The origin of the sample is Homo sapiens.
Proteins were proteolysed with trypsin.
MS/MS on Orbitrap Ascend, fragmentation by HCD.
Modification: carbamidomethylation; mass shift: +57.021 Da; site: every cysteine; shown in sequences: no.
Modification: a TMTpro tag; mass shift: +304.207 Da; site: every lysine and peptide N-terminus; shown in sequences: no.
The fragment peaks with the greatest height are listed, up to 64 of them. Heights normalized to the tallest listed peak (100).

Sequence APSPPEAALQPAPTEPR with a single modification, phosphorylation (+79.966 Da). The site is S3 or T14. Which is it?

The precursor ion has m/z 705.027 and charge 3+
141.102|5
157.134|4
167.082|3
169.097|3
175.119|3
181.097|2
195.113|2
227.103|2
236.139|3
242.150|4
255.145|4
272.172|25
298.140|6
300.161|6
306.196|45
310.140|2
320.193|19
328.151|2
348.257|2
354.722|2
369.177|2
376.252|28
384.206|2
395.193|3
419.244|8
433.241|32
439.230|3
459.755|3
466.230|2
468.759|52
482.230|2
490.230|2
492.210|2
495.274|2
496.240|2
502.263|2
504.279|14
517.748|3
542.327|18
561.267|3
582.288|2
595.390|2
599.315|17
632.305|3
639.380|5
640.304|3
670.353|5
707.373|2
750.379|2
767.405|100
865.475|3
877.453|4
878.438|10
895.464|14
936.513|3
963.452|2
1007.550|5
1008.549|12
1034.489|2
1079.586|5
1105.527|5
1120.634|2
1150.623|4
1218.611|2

The modification is assigned to S3: APS(ph)PPEAALQPAPTEPR. Modification at S3 explains y5 at 599.315, y7 at 767.405 and y8 at 895.464; modification at T14 does not.

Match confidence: confident
Peak assignments: 175.119 y1, 272.172 y2, 502.263 y4, 599.315 y5, 300.161 y5^2+, 670.353 y6, 767.405 y7, 384.206 y7^2+, 895.464 y8, 1008.549 y9, 1079.586 y10, 1150.623 y11, 376.252 b1, 640.304 b3, 963.452 b6, 1034.489 b7, 1105.527 b8, 1218.611 b9, 255.145 y2-NH3, 582.288 y5-NH3, 750.379 y7-NH3, 877.453 y8-H2O, 878.438 y8-NH3, 439.230 y8-H2O^2+, 542.327 b3-H3PO4, 639.380 b4-H3PO4, 865.475 b6-H3PO4, 936.513 b7-H3PO4, 1007.550 b8-H3PO4, 1120.634 b9-H3PO4, 348.257 a1, 141.102 PA-CO internal, 169.097 PA internal, 195.113 PP internal, 227.103 PE internal, 242.150 LQ internal, 298.140 PEA internal, 310.140 PTE-H2O internal, 328.151 PTE internal, 369.177 PEAA internal, 395.193 PPEA internal, 466.230 PPEAA internal, 496.240 PAPTE internal